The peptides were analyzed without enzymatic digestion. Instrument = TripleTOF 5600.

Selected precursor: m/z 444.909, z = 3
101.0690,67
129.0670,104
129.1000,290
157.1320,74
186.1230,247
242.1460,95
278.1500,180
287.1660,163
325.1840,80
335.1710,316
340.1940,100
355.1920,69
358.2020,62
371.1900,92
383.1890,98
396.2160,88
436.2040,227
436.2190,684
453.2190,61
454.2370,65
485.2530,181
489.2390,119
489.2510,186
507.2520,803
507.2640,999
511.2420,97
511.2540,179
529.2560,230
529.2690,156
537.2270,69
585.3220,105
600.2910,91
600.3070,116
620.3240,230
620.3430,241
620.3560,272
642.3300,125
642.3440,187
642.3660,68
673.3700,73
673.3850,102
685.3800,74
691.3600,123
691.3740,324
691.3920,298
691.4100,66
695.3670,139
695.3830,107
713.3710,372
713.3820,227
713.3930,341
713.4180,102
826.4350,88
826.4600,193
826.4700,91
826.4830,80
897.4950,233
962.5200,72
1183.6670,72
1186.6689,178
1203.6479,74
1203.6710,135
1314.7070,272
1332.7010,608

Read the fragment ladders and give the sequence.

Precursor m/z = 444.909, charge = 3+, neutral mass = 1331.705 Da.

Take water plus a proton (19.018) as the start and read the y series from the C-terminus:
y2 278.1500: +259.1322 = a gap that may be K + M (this step gives no order)
y3 335.1710: +57.0210 = G
y4 436.2190: +101.0480 = T
y5 507.2640: +71.0450 = A
y6 620.3430: +113.0790 = L/I
y7 691.3740: +71.0310 = A
y? 962.5200: +271.1460 = a gap that may be D + R (this step gives no order)
The whole peptide (MH+) lies 370.19 above the last y ion, matching a gap that this step does not resolve

We read the b series from the N-terminus, starting from a proton (1.007):
b? 129.0670: +128.0597 = a gap that may be Q, or A + G (this step gives no order)
b? 242.1460: +113.0790 = L/I
b? 371.1900: +129.0440 = E
b? 529.2560: +158.0660 = a gap that may be A + S, or G + T (this step gives no order)
b? 642.3440: +113.0880 = L/I
b? 713.3820: +71.0380 = A
b? 826.4700: +113.0880 = L/I
b? 897.4950: +71.0250 = A
b? 1183.6670: +286.1720 = a gap that this step does not resolve
Between the last b ion and the whole peptide (MH+ - H2O): 131.03 = M

From b 1183.6670, y 278.1500 and the neutral mass: 128.10 = K

The steps fix <128.0597>LE<158.0660>LALATGKM, where a mass stands for residues that they leave open. Each L may be isoleucine.

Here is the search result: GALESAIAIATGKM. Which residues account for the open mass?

GA weighs 128.059, for the gap of 128.0597.
SA weighs 158.069, for the gap of 158.0660.
Peptide mass: 1331.712 Da (calculated).

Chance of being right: 99%
Interpreted peaks: a2 101.0690 | b2 129.0670 | int(GK) 186.1230 | b3 242.1460 | y2 278.1500 | int(TGK) 287.1660 | y3 335.1710 | int(ATGK) 358.2020 | b4 371.1900 | y4 436.2190 | y5-H2O 489.2510 | y5 507.2640 | b6-H2O 511.2540 | b6 529.2560 | y6 620.3430 | b7 642.3440 | y7-H2O 673.3700 | a8 685.3800 | y7 691.3740 | b8-H2O 695.3670 | b8 713.3820 | b9 826.4700 | b10 897.4950 | y10 962.5200 | b13 1183.6670 | y12-H2O 1186.6689 | precursor 1332.7010